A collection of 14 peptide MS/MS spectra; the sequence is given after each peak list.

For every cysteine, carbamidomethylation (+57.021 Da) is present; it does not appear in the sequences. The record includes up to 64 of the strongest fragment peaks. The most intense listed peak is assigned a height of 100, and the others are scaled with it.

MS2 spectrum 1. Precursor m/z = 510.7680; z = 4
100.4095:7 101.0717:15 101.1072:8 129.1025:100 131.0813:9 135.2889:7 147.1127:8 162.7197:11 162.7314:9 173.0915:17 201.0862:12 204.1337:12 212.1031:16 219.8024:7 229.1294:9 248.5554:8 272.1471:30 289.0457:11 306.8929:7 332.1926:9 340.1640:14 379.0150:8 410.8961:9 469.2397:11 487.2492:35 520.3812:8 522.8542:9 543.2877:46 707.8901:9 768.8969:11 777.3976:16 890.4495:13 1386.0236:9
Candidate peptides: {"KAEGTPNQGKKAEGTPNQGK": "90%"}
Annotation:
| m/z | ion |
|---|---|
| 101.0717 | immonium Q |
| 101.1072 | a1 |
| 129.1025 | y1-H2O |
| 147.1127 | y1 |
| 204.1337 | y2 |
| 272.1471 | y5++ |
| 332.1926 | y3 |
| 469.2397 | b5-H2O |
| 487.2492 | b5 |
| 543.2877 | y5 |
| 768.8969 | y15-NH3++ |
| 777.3976 | y15++ |

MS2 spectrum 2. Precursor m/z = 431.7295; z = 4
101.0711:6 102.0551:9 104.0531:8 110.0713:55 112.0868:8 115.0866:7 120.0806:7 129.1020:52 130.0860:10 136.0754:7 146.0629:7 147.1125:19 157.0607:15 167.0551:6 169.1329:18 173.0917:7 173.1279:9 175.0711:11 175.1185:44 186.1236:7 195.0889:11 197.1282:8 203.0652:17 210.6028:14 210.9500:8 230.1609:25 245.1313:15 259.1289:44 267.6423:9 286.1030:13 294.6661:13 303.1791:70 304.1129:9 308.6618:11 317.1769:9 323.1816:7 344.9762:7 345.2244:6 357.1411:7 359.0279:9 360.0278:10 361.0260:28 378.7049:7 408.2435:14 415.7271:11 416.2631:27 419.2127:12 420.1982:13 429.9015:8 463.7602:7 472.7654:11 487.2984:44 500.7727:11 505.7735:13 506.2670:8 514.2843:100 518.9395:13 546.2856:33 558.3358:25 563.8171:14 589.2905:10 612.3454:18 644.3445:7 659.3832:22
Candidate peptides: {"HGKNPVM[+15.9949]ELNEKRR": "99%"}
Annotation:
| m/z | ion |
|---|---|
| 102.0551 | immonium E |
| 104.0531 | immonium M |
| 110.0713 | immonium H |
| 112.0868 | immonium R-NH3 |
| 175.1185 | y1 |
| 195.0889 | b2 |
| 210.6028 | b4-NH3++ |
| 230.1609 | y3++ |
| 259.1289 | b5-NH3++ |
| 267.6423 | b5++ |
| 308.6618 | b6-NH3++ |
| 317.1769 | b6++ |
| 323.1816 | b3 |
| 408.2435 | y6++ |
| 419.2127 | b4-H2O |
| 420.1982 | b4-NH3 |
| 429.9015 | y10+++ |
| 463.7602 | y7-H2O++ |
| 472.7654 | y7++ |
| 514.2843 | y8-CH4SO++ |
| 546.2856 | y8++ |
| 612.3454 | y10-CH4SO++ |
| 644.3445 | y10++ |

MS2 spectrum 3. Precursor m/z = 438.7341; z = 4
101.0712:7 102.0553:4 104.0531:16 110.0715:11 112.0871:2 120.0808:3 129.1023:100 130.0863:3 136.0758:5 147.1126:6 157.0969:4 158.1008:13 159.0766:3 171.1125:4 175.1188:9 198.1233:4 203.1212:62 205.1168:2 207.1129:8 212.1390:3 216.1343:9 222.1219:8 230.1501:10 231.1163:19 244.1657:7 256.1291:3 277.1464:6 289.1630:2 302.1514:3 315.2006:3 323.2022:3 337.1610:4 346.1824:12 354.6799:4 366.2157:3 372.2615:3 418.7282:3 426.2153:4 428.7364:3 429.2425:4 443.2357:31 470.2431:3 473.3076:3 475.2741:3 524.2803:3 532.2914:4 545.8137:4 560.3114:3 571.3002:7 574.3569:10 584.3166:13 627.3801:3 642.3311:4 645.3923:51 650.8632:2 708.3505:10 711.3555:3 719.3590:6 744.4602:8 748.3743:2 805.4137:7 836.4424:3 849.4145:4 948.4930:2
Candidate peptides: {"SKVGSTENIKHQPGGGR": "99%"}
Annotation:
| m/z | ion |
|---|---|
| 101.0712 | immonium Q |
| 102.0553 | immonium E |
| 110.0715 | immonium H |
| 112.0871 | immonium R-NH3 |
| 175.1188 | y1 |
| 198.1233 | b2-H2O |
| 216.1343 | b2 |
| 222.1219 | y5++ |
| 289.1630 | y3 |
| 315.2006 | b3 |
| 346.1824 | y4 |
| 354.6799 | y7++ |
| 418.7282 | y8++ |
| 426.2153 | y5-NH3 |
| 443.2357 | y5 |
| 475.2741 | y9++ |
| 532.2914 | y10++ |
| 560.3114 | b6 |
| 571.3002 | y6 |
| 708.3505 | y7 |
| 719.3590 | y14++ |
| 836.4424 | y8 |

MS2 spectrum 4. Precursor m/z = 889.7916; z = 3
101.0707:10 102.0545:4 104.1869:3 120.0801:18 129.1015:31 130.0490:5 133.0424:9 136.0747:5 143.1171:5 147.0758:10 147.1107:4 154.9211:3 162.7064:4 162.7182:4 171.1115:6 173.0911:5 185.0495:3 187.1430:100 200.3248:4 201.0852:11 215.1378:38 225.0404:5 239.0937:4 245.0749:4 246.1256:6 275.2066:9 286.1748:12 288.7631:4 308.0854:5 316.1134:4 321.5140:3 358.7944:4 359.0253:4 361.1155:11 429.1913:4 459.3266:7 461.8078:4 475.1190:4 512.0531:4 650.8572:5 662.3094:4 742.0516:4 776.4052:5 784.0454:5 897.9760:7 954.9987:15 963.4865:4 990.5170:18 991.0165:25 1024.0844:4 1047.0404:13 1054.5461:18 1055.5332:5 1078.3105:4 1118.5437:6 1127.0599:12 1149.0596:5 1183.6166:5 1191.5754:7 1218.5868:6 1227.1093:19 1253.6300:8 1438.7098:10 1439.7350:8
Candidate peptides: {"TIAECLADELINAAKGSSNSYAIKK": "90%"}
Annotation:
| m/z | ion |
|---|---|
| 102.0545 | immonium E |
| 129.1015 | y1-H2O |
| 133.0424 | immonium C(cam) |
| 136.0747 | immonium Y |
| 147.1107 | y1 |
| 173.0911 | AE-CO internal |
| 187.1430 | a2 |
| 201.0852 | AE internal |
| 215.1378 | b2 |
| 245.0749 | DE internal |
| 275.2066 | y2 |
| 286.1748 | b3 |
| 316.1134 | ADE internal |
| 361.1155 | AEC internal |
| 459.3266 | y4 |
| 954.9987 | y18++ |
| 990.5170 | y19++ |
| 991.0165 | y19++ iso1 |
| 1054.5461 | y10 |
| 1227.1093 | y23++ |

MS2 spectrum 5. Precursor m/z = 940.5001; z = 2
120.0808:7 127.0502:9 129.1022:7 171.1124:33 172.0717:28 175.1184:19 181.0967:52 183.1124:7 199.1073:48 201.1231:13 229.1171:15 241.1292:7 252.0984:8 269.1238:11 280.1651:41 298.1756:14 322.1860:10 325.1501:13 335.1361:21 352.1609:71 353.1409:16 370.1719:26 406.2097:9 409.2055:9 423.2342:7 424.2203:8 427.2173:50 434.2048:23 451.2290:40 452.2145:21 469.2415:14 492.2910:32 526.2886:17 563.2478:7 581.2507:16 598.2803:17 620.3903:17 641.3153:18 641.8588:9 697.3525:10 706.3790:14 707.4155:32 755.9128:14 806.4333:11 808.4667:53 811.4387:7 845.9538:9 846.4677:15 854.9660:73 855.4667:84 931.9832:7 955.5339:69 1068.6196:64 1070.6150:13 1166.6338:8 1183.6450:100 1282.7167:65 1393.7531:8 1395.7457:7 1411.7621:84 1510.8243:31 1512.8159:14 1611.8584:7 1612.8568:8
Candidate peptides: {"GNPTVEVDLFTSKGLFR": "99%"}
Annotation:
| m/z | ion |
|---|---|
| 120.0808 | immonium F |
| 171.1124 | GL internal |
| 172.0717 | b2 |
| 175.1184 | y1 |
| 181.0967 | PT-H2O internal |
| 183.1124 | TV-H2O internal |
| 199.1073 | PT internal |
| 201.1231 | TV internal |
| 229.1171 | VE internal |
| 241.1292 | a3 |
| 252.0984 | b3-NH3 |
| 269.1238 | b3 |
| 280.1651 | PTV-H2O internal |
| 298.1756 | PTV internal |
| 322.1860 | y2 |
| 352.1609 | b4-H2O |
| 353.1409 | b4-NH3 |
| 370.1719 | b4 |
| 427.2173 | PTVE internal |
| 451.2290 | b5-H2O |
| 452.2145 | b5-NH3 |
| 469.2415 | b5 |
| 492.2910 | y4 |
| 526.2886 | PTVEV internal |
| 581.2507 | b6-NH3 |
| 598.2803 | b6 |
| 620.3903 | y5 |
| 641.3153 | PTVEVD internal |
| 641.8588 | y11++ |
| 697.3525 | b7 |
| 706.3790 | y12++ |
| 707.4155 | y6 |
| 755.9128 | y13++ |
| 806.4333 | y14++ |
| 808.4667 | y7 |
| 845.9538 | y15-H2O++ |
| 854.9660 | y15++ |
| 855.4667 | y15++ iso1 |
| 931.9832 | p-NH3++ |
| 955.5339 | y8 |
| 1068.6196 | y9 |
| 1166.6338 | y10-NH3 |
| 1183.6450 | y10 |
| 1282.7167 | y11 |
| 1393.7531 | y12-H2O |
| 1411.7621 | y12 |
| 1510.8243 | y13 |
| 1611.8584 | y14 |
| 1612.8568 | y14 iso1 |

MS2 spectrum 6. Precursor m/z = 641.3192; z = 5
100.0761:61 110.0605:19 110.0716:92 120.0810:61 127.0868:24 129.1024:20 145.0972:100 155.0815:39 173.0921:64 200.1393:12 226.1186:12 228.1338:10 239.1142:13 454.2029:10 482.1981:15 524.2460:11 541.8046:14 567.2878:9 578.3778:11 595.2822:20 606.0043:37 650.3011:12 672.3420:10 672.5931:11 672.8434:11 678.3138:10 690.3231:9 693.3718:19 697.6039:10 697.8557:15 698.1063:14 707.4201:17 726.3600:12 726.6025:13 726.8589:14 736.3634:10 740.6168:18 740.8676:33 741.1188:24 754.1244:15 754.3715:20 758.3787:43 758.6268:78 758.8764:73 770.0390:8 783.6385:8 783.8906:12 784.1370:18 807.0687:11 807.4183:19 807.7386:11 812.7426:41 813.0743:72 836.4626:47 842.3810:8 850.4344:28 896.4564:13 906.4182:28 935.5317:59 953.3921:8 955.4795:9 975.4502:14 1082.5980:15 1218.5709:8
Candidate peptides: {"ATAGDTHLGGEDFDNRLVNHFVEEFKRK": "90%"}
Annotation:
| m/z | ion |
|---|---|
| 110.0716 | immonium H |
| 120.0810 | immonium F |
| 129.1024 | y1-H2O |
| 145.0972 | a2 |
| 155.0815 | b2-H2O |
| 173.0921 | b2 |
| 226.1186 | b3-H2O |
| 228.1338 | LGG internal |
| 239.1142 | TH internal |
| 541.8046 | y8++ |
| 578.3778 | y4 |
| 606.0043 | y14+++ |
| 693.3718 | y16+++ |
| 707.4201 | y5 |
| 812.7426 | y20+++ |
| 813.0743 | y20+++ iso1 |
| 836.4626 | y6 |
| 850.4344 | y21+++ |
| 935.5317 | y7 |
| 1082.5980 | y8 |

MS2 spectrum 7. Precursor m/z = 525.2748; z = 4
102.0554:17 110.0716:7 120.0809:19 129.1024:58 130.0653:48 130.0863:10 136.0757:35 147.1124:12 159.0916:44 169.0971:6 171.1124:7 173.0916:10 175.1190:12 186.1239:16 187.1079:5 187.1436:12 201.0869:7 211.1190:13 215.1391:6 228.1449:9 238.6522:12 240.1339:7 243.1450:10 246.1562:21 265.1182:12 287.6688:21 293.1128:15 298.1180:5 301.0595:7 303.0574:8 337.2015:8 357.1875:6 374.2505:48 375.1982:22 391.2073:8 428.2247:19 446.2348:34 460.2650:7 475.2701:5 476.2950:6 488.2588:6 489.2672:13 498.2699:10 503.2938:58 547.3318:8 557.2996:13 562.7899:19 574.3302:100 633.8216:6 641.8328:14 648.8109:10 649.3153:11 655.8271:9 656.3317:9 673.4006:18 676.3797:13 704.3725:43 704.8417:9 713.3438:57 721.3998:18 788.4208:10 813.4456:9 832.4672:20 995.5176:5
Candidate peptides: {"ARYLAEKYEWDVAEARK": "99%"}
Annotation:
| m/z | ion |
|---|---|
| 102.0554 | immonium E |
| 129.1024 | y1-H2O |
| 130.0863 | y1-NH3 |
| 136.0757 | immonium Y |
| 147.1124 | y1 |
| 159.0916 | immonium W |
| 171.1124 | VA internal |
| 173.0916 | AE-CO internal |
| 201.0869 | AE internal |
| 211.1190 | b2-NH3 |
| 228.1449 | b2 |
| 243.1450 | y4-H2O++ |
| 265.1182 | YE-CO internal |
| 287.6688 | y5++ |
| 293.1128 | YE internal |
| 337.2015 | y6++ |
| 357.1875 | EAR internal |
| 374.2505 | y3 |
| 391.2073 | b3 |
| 428.2247 | AEAR internal |
| 489.2672 | b8-H2O++ |
| 498.2699 | b8++ |
| 503.2938 | y4 |
| 557.2996 | y5-NH3 |
| 562.7899 | b9++ |
| 574.3302 | y5 |
| 655.8271 | b10++ |
| 656.3317 | b10++ iso1 |
| 673.4006 | y6 |
| 676.3797 | a6 |
| 704.3725 | b6 |
| 713.3438 | b11++ |
| 788.4208 | y7 |
| 832.4672 | b7 |
| 995.5176 | b8 |

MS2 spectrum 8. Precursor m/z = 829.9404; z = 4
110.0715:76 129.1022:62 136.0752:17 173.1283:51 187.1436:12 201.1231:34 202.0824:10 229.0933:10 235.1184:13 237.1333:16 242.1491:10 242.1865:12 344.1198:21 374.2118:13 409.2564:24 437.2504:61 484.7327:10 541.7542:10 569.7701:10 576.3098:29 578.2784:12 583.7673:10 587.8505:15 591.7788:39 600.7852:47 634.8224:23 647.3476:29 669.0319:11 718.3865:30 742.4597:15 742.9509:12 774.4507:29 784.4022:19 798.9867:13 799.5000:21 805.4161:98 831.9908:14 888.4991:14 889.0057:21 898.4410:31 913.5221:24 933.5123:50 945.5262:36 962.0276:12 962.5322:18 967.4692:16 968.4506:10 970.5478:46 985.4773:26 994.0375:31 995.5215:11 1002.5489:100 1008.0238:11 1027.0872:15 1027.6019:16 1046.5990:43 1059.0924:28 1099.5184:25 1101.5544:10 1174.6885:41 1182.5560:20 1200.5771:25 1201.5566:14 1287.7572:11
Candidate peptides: {"SIVHPSYNSNTLNNDIM[+15.9949]LIKLKSAASLNSR": "99%"}
Annotation:
| m/z | ion |
|---|---|
| 110.0715 | immonium H |
| 136.0752 | immonium Y |
| 173.1283 | a2 |
| 201.1231 | b2 |
| 202.0824 | NS internal |
| 229.0933 | NN internal |
| 235.1184 | HP internal |
| 237.1333 | VH internal |
| 242.1865 | IK internal |
| 344.1198 | NND internal |
| 374.2118 | IM[+15.9949]L internal |
| 409.2564 | a4 |
| 437.2504 | b4 |
| 484.7327 | b9-NH3++ |
| 541.7542 | b10-NH3++ |
| 576.3098 | y5 |
| 587.8505 | y11++ |
| 591.7788 | b11-H2O++ |
| 600.7852 | b11++ |
| 647.3476 | y6 |
| 718.3865 | y7 |
| 774.4507 | y14++ |
| 784.4022 | b7 |
| 805.4161 | y8 |
| 888.4991 | y16++ |
| 889.0057 | y16++ iso1 |
| 898.4410 | b8 |
| 913.5221 | y17-CH4SO++ |
| 933.5123 | y9 |
| 945.5262 | y17++ |
| 967.4692 | b9-H2O |
| 968.4506 | b9-NH3 |
| 970.5478 | y18-CH4SO++ |
| 985.4773 | b9 |
| 994.0375 | y18-NH3++ |
| 1002.5489 | y18++ |
| 1027.0872 | y19-CH4SO++ |
| 1046.5990 | y10 |
| 1059.0924 | y19++ |
| 1099.5184 | b10 |
| 1174.6885 | y11 |
| 1182.5560 | b11-H2O |

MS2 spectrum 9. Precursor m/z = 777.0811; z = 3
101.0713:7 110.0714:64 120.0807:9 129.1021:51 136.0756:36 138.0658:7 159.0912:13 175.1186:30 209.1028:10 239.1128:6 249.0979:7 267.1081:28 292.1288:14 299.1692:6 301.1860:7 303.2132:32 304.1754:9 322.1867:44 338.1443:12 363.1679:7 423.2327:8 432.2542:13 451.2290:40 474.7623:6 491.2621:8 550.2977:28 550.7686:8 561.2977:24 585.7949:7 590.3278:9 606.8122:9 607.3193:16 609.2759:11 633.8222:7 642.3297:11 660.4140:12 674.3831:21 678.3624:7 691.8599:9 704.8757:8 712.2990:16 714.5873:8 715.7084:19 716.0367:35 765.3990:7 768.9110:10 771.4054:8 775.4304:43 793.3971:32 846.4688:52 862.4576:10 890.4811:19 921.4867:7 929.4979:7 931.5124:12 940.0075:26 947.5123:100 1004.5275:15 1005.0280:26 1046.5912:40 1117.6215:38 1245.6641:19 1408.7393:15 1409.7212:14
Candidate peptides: {"LAHEVGWKYQAVTATLEEKR": "99%"}
Annotation:
| m/z | ion |
|---|---|
| 101.0713 | immonium Q |
| 110.0714 | immonium H |
| 136.0756 | immonium Y |
| 159.0912 | immonium W |
| 175.1186 | y1 |
| 209.1028 | AH internal |
| 239.1128 | HE-CO internal |
| 249.0979 | HE-H2O internal |
| 267.1081 | HE internal |
| 292.1288 | YQ internal |
| 299.1692 | QAV internal |
| 303.2132 | y2 |
| 304.1754 | b3-H2O |
| 322.1867 | b3 |
| 338.1443 | AHE internal |
| 363.1679 | YQA internal |
| 423.2327 | a4 |
| 432.2542 | y3 |
| 451.2290 | b4 |
| 491.2621 | KYQA internal |
| 550.2977 | b5 |
| 561.2977 | y4 |
| 606.8122 | b10++ |
| 607.3193 | b6 |
| 633.8222 | b11-NH3++ |
| 642.3297 | b11++ |
| 674.3831 | y5 |
| 691.8599 | b12++ |
| 704.8757 | y12++ |
| 715.7084 | y18+++ |
| 716.0367 | y18+++ iso1 |
| 765.3990 | a7 |
| 771.4054 | p-NH3+++ |
| 775.4304 | y6 |
| 793.3971 | b7 |
| 846.4688 | y7 |
| 890.4811 | y15++ |
| 921.4867 | b8 |
| 929.4979 | y8-H2O |
| 940.0075 | y16++ |
| 947.5123 | y8 |
| 1004.5275 | y17++ |
| 1005.0280 | y17++ iso1 |
| 1046.5912 | y9 |
| 1117.6215 | y10 |
| 1408.7393 | y12 |

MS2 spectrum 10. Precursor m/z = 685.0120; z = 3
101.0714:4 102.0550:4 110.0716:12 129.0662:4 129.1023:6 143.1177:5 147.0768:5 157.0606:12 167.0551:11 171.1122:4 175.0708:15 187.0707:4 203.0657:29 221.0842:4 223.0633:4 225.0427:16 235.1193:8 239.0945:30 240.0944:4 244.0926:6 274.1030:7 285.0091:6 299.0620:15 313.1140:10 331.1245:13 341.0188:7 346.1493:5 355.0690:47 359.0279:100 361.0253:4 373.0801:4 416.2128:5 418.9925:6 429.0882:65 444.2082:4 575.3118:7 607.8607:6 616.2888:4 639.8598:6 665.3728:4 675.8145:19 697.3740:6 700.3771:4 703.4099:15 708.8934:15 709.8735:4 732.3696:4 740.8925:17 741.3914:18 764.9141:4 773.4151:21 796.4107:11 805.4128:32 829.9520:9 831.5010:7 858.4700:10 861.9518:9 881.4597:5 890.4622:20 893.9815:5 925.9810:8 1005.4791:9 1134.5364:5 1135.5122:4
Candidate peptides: {"SDAGLESDTAM[+15.9949]KKGETLRK": "99%"}
Annotation:
| m/z | ion |
|---|---|
| 102.0550 | immonium E |
| 129.1023 | y1-H2O |
| 175.0708 | a2 |
| 203.0657 | b2 |
| 244.0926 | DAG internal |
| 274.1030 | b3 |
| 313.1140 | b4-H2O |
| 331.1245 | b4 |
| 416.2128 | a5 |
| 444.2082 | b5 |
| 607.8607 | y11-CH4SO++ |
| 639.8598 | y11++ |
| 665.3728 | y12-CH4SO++ |
| 675.8145 | b13++ |
| 697.3740 | y12++ |
| 703.4099 | y6 |
| 708.8934 | y13-CH4SO++ |
| 732.3696 | y13-NH3++ |
| 740.8925 | y13++ |
| 741.3914 | y13++ iso1 |
| 773.4151 | y14-CH4SO++ |
| 796.4107 | y14-H2O++ |
| 805.4128 | y14++ |
| 829.9520 | y15-CH4SO++ |
| 831.5010 | y7 |
| 858.4700 | y16-CH4SO++ |
| 861.9518 | y15++ |
| 881.4597 | y16-H2O++ |
| 890.4622 | y16++ |
| 893.9815 | y17-CH4SO++ |
| 925.9810 | y17++ |

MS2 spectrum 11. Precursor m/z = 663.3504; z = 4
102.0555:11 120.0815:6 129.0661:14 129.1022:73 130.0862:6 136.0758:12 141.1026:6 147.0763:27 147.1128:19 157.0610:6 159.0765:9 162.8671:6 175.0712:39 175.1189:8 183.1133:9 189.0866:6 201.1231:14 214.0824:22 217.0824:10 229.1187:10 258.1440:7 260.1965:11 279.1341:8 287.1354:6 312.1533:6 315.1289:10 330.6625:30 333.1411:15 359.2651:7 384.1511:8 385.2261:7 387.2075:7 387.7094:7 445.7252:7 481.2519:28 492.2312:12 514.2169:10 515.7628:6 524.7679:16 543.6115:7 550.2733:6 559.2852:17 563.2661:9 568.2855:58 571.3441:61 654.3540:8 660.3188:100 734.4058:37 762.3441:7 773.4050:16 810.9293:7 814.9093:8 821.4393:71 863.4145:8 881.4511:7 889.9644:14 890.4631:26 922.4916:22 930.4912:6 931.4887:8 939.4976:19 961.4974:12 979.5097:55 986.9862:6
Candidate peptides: {"KFEEETVKSKVTVDTGVIPASEEK": "90%"}
Annotation:
| m/z | ion |
|---|---|
| 102.0555 | immonium E |
| 120.0815 | immonium F |
| 129.1022 | y1-H2O |
| 130.0862 | y1-NH3 |
| 147.1128 | y1 |
| 258.1440 | y2-H2O |
| 330.6625 | y6++ |
| 387.2075 | y7++ |
| 492.2312 | y4 |
| 514.2169 | PASEE internal |
| 563.2661 | y5 |
| 660.3188 | y6 |
| 773.4050 | y7 |
| 810.9293 | b14++ |
| 821.4393 | y16-H2O++ |
| 863.4145 | b7 |
| 881.4511 | b16-NH3++ |
| 889.9644 | b16++ |
| 890.4631 | b16++ iso1 |
| 930.4912 | b17-H2O++ |
| 939.4976 | b17++ |

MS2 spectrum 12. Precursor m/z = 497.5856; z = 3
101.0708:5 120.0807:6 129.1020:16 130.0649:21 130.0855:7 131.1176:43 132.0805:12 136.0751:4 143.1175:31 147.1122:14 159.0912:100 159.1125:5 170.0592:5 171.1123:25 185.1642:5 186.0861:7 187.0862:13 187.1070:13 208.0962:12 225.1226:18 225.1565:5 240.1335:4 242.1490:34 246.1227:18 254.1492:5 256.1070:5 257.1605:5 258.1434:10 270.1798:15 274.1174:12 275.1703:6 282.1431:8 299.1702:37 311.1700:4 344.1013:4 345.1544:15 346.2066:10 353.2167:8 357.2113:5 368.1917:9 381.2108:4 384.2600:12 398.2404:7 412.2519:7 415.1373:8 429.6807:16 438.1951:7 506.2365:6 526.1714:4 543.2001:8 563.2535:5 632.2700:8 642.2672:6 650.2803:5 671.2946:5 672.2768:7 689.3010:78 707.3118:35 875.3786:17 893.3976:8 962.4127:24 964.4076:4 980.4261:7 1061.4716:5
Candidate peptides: {"LQGIVSWGSGCAQK": "99%"}
Annotation:
| m/z | ion |
|---|---|
| 101.0708 | immonium Q |
| 129.1020 | y1-H2O |
| 130.0855 | y1-NH3 |
| 143.1175 | GI-CO internal |
| 147.1122 | y1 |
| 159.0912 | immonium W |
| 159.1125 | VS-CO internal |
| 171.1123 | GI internal |
| 186.0861 | QG internal |
| 187.1070 | VS internal |
| 225.1226 | b2-NH3 |
| 242.1490 | b2 |
| 246.1227 | SW-CO internal |
| 256.1070 | SW-H2O internal |
| 257.1605 | y2-H2O |
| 258.1434 | y2-NH3 |
| 270.1798 | GIV internal |
| 274.1174 | SW internal |
| 275.1703 | y2 |
| 282.1431 | b3-NH3 |
| 299.1702 | b3 |
| 345.1544 | y7-H2O++ |
| 346.2066 | y3 |
| 357.2113 | GIVS internal |
| 384.2600 | a4 |
| 398.2404 | QGIV internal |
| 412.2519 | b4 |
| 438.1951 | y8-H2O++ |
| 506.2365 | y4 |
| 563.2535 | y5 |
| 689.3010 | y7-H2O |
| 707.3118 | y7 |
| 875.3786 | y8-H2O |
| 893.3976 | y8 |
| 962.4127 | y9-H2O |
| 980.4261 | y9 |
| 1061.4716 | y10-H2O |

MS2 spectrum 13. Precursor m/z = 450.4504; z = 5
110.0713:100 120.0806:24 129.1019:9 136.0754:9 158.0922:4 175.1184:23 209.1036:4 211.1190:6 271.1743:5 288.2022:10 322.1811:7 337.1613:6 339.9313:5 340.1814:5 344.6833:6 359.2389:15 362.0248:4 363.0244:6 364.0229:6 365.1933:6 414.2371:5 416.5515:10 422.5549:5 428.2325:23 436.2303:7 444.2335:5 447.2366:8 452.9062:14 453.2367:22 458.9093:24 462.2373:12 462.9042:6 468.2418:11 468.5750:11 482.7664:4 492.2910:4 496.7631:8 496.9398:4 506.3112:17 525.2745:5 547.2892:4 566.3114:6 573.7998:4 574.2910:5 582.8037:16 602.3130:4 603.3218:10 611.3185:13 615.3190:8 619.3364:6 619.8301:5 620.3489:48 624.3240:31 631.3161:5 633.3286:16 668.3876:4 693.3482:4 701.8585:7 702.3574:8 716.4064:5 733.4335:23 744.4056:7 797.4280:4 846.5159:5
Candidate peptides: {"RRPIMSNHTATHILNFALR": "99%"}
Annotation:
| m/z | ion |
|---|---|
| 110.0713 | immonium H |
| 120.0806 | immonium F |
| 158.0922 | y1-NH3 |
| 175.1184 | y1 |
| 271.1743 | y2-NH3 |
| 288.2022 | y2 |
| 359.2389 | y3 |
| 365.1933 | b9+++ |
| 422.5549 | b11+++ |
| 428.2325 | b7++ |
| 468.2418 | b12+++ |
| 468.5750 | b12+++ iso1 |
| 492.2910 | y8++ |
| 496.7631 | b8++ |
| 506.3112 | y4 |
| 547.2892 | b9++ |
| 573.7998 | b10-H2O++ |
| 574.2910 | b10-NH3++ |
| 582.8037 | b10++ |
| 603.3218 | y5-NH3 |
| 620.3489 | y5 |
| 624.3240 | b11-H2O++ |
| 633.3286 | b11++ |
| 693.3482 | b12-NH3++ |
| 701.8585 | b12++ |
| 702.3574 | b12++ iso1 |
| 716.4064 | y6-NH3 |
| 733.4335 | y6 |
| 846.5159 | y7 |

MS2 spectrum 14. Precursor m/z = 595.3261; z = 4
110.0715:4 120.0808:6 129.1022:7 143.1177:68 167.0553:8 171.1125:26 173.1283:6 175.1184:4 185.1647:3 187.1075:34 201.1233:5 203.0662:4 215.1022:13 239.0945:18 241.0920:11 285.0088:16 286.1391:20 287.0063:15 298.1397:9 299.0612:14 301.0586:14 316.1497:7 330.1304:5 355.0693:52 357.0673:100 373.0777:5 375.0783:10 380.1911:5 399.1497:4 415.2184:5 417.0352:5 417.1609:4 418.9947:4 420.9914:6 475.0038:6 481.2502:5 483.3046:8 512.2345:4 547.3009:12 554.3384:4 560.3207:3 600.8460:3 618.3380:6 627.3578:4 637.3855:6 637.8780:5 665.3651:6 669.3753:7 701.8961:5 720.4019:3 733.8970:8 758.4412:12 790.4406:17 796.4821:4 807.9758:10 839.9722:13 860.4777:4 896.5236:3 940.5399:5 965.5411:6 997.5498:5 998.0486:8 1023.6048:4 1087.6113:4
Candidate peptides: {"GLDVDSLVIEHIQVNKAPKM[+15.9949]R": "99%"}
Annotation:
| m/z | ion |
|---|---|
| 110.0715 | immonium H |
| 143.1177 | a2 |
| 171.1125 | b2 |
| 175.1184 | y1 |
| 286.1391 | b3 |
| 298.1397 | DSL-H2O internal |
| 316.1497 | DSL internal |
| 330.1304 | DVD internal |
| 380.1911 | IEH internal |
| 415.2184 | VDSL internal |
| 417.1609 | DVDS internal |
| 483.3046 | y4-CH4SO |
| 547.3009 | y4 |
| 554.3384 | y5-CH4SO |
| 560.3207 | y14+++ |
| 600.8460 | y10++ |
| 618.3380 | y5 |
| 665.3651 | y17+++ |
| 669.3753 | y11++ |
| 701.8961 | y12-CH4SO++ |
| 733.8970 | y12++ |
| 758.4412 | y13-CH4SO++ |
| 790.4406 | y13++ |
| 796.4821 | y7-CH4SO |
| 807.9758 | y14-CH4SO++ |
| 839.9722 | y14++ |
| 860.4777 | y7 |
| 896.5236 | y15++ |
| 965.5411 | y17-CH4SO++ |
| 997.5498 | y17++ |
| 998.0486 | y17++ iso1 |
| 1023.6048 | y9-CH4SO |
| 1087.6113 | y9 |

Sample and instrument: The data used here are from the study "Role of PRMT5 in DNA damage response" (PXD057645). The sample is from Homo sapiens. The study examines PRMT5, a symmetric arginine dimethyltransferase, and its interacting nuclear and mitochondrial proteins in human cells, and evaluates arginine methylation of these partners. Conditions of this sample: treatment: untreated. Digestion was done with trypsin. Instrument used: Orbitrap Exploris 240. Fragmentation used: HCD.